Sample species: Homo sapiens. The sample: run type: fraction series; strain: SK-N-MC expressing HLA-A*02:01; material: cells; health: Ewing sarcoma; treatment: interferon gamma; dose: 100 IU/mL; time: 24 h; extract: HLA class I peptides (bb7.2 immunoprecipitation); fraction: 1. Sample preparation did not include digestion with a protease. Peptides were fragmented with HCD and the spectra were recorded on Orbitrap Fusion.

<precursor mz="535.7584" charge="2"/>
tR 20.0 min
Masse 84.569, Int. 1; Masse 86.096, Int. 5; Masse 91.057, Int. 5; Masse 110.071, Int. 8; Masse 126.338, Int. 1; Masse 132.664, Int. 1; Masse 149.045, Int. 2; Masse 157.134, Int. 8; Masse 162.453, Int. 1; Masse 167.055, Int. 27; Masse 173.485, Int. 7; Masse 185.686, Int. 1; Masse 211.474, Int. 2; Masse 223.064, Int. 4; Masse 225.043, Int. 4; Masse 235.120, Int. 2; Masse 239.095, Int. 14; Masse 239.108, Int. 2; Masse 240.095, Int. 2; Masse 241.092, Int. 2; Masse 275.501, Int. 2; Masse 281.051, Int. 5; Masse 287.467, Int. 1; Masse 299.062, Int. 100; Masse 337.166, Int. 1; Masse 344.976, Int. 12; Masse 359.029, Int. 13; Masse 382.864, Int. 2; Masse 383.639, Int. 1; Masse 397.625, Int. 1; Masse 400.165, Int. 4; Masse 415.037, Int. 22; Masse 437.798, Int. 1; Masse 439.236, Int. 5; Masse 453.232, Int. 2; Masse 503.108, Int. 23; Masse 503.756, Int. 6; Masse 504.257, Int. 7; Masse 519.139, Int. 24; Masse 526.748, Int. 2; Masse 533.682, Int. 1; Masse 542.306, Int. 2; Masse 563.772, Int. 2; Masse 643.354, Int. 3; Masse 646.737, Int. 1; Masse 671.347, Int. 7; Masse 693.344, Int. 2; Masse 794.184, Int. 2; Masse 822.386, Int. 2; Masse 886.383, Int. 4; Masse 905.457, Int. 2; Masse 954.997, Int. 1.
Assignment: ALNSREPHM[Oxidation]
Match confidence: very likely, 85%
Close rivals: none found
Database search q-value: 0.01
From protein: WD repeat-containing protein 43 (WDR43, Q15061)
Position in protein: 363-371
Residues the ladder does not order: A1-L2, N3-R5, P7-H8
Peak assignments:
- 86.096: immonium L/I
- 110.071: immonium H
- 157.134: a2
- 400.165: y3
- 453.232: b8++
- 503.756: parent-CH4SO++
- 504.257: parent-CH4SO++ M+1
- 526.748: parent-H2O++
- 542.306: b5
- 643.354: a6
- 671.347: b6
- 822.386: y7-CH4SO
- 886.383: y7
- 905.457: b8